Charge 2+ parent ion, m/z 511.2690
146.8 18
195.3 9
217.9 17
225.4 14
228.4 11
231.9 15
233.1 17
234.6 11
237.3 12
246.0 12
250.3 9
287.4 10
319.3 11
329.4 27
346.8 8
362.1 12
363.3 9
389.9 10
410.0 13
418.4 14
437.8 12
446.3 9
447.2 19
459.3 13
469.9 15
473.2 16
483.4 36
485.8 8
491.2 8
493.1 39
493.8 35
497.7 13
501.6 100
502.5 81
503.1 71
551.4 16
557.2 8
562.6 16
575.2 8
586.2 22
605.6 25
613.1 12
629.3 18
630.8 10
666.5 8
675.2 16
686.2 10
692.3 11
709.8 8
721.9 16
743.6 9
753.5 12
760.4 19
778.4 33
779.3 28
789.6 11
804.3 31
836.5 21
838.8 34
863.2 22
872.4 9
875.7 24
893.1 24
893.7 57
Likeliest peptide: KNGFLDEAK
Match confidence: 99%
Modified residues: none; Molecular formula: C45H72N12O15; Calculated monoisotopic mass: 1020.5240 Da; Precursor mass error: -0.6 ppm; Intensity explained: 14%; Source protein: Iron-containing alcohol dehydrogenase (FXB42_01820, A0A5D0WWM4); Position in protein: 41-49; Species: Acetobacterium wieringae; Neutral mass: 1020.523 Da
Peak identities:
146.8 → y1
217.9 → y2
575.2 → y5
675.2 → b6
804.3 → b7
447.2 → b4 or y8++
503.1 → p-NH3++

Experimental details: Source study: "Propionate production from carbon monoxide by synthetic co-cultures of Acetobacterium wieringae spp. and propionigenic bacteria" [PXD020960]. The study's record names Acetobacterium wieringae and Anaerotignum neopropionicum DSM 3847. The sample: strain: Acetobacterium wieringae strain JM + Anaerotignum neopropionicum DSM 3847; material: cell pellet; treatment: carbon monoxide with 20 mM acetate; medium: basal medium with 1 mM formate, 0.1 g/L yeast extract, 20 mM acetate, CO/N2/CO2 (50:30:20) headspace; time: day 15; extract: SDS lysate, in-gel trypsin digest; fraction: gel slice 2. The peptides come from proteins digested with trypsin. The instrument in this experiment was LTQ Orbitrap; ions were fragmented by CID. Fragment masses are of low resolution, good to about 0.5 m/z.